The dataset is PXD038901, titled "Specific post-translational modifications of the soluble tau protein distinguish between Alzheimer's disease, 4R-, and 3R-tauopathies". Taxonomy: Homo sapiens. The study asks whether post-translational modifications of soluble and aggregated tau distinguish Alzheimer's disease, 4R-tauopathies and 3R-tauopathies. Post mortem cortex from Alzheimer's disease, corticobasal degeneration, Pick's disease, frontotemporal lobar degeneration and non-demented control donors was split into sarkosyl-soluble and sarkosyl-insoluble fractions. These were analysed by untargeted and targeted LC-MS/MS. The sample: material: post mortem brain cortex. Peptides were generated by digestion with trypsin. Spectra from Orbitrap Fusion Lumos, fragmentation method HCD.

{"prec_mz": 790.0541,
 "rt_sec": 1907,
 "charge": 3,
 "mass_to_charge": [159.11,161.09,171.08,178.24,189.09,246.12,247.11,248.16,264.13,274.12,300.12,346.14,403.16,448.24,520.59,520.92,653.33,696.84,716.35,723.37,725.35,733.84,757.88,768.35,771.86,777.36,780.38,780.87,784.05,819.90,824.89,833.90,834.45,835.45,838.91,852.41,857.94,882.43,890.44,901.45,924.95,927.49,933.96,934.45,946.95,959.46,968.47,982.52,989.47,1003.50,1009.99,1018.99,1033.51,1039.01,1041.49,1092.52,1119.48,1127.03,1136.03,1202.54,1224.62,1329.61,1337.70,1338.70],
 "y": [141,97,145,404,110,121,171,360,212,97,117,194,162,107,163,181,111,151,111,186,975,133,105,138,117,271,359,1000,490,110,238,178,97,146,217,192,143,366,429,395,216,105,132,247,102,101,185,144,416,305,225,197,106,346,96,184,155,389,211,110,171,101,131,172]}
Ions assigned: 927.49 [y7], 757.88 [y12^2], 857.94 [y14^2], 901.45 [y15^2], 1003.50 [y17^2], 1039.01 [y18^2], 274.12 [b2-H2O], 346.14 [b3-NH3], 403.16 [b4-NH3], 264.13 [a2], 784.05 [parent-H2O^3]
Candidate sequences:
  QYAGFSTVEESNKFYKDNIK, 0.90
Mods: none
Formula: C107H158N26O35
Calculated mass: 2367.1383 Da
Precursor error: +0.9 ppm
Backbone bonds with an ion: 6 of 19
Source protein: Methylmalonyl-CoA mutase, mitochondrial (MMUT, P22033)
Location: 109-128
Organism: Homo sapiens
Stretches of unproven order: Q1-Y2, G4-F5, T7-V8, E9-K13, F14-K20